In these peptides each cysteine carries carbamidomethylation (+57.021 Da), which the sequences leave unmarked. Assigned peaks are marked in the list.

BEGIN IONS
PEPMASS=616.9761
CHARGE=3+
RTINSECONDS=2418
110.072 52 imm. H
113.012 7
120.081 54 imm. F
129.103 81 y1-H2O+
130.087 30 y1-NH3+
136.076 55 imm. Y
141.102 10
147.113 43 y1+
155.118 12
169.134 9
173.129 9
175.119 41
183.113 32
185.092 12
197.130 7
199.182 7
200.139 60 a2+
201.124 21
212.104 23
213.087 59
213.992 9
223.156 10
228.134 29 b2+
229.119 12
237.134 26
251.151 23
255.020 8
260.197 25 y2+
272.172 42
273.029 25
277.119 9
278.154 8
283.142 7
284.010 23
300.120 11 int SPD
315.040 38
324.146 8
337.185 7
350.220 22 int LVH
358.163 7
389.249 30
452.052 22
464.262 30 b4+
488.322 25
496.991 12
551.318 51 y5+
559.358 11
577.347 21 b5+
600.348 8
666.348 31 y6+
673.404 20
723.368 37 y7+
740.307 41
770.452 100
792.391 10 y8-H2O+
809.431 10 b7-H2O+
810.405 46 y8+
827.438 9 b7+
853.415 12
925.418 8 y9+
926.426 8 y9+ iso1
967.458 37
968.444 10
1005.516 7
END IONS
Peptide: NLVHIYSPDSGDGSFLK
ID confidence: secure, 99%
Also possible: -
Modified residues: none
Molecular formula: C83H125N21O27
Calculated mass: 1847.9054 Da
Precursor mass error: +0.6 ppm
Intensity explained: 46%
Protein match: Homologous recombination OB-fold protein (HROB, Q8N3J3)
Protein positions: 568-584

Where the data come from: The sample analysed here came from Homo sapiens. Tandem mass spectra were obtained by HCD.